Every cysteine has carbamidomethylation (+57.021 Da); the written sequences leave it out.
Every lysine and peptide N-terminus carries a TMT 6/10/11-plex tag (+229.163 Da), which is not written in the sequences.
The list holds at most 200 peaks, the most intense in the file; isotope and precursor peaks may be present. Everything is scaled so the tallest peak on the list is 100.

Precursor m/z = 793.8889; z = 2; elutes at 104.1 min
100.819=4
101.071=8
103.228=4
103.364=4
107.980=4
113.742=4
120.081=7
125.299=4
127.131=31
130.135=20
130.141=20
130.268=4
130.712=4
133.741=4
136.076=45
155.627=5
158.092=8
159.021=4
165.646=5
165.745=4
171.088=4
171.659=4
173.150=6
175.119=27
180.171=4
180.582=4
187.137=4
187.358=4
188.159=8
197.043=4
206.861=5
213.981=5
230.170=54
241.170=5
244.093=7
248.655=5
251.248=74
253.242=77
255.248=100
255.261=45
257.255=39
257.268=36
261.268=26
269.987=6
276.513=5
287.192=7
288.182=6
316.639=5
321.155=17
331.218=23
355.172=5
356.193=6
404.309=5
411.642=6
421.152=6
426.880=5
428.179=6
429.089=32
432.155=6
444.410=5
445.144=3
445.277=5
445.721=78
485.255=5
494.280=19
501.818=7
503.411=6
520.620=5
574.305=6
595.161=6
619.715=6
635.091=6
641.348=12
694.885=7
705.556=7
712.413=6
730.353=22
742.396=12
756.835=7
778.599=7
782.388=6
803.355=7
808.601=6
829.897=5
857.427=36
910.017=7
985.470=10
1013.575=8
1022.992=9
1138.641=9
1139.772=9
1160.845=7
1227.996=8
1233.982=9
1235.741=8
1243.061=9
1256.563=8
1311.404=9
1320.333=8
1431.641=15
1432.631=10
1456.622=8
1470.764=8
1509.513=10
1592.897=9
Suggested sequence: TYFTDQTYYR
Probability: 99%
Next best: none
Chemical formula: C71[13C]4H104N15[15N]O22
Bond coverage: 6 of 9
Neutral mass: 1585.763 Da
Residues whose order the peaks leave open: Q6-Y9
Identified fragments:
230.17	intact tag
136.08	imm Y
857.43	b5
127.13	reporter ion
175.12	y1
331.22	b1
730.35	y5
130.14	reporter ion
130.14	reporter ion
494.28	b2
321.16	y2-NH3
641.35	b3
742.40	b4
158.09	y1-NH3
1256.56	y9
101.07	imm Q
120.08	imm F

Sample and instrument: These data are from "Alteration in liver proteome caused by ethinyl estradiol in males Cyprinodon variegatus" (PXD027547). The sample comes from Cyprinodon variegatus. Conditions of this sample: run type: fraction series; material: liver; sex: male; TMT mix: 5 ethinyl estradiol 100 ng/L pools and 5 solvent control (DMSO) pools; time: 7 days exposure. For digestion, trypsin was used. Recorded on LTQ Orbitrap Elite.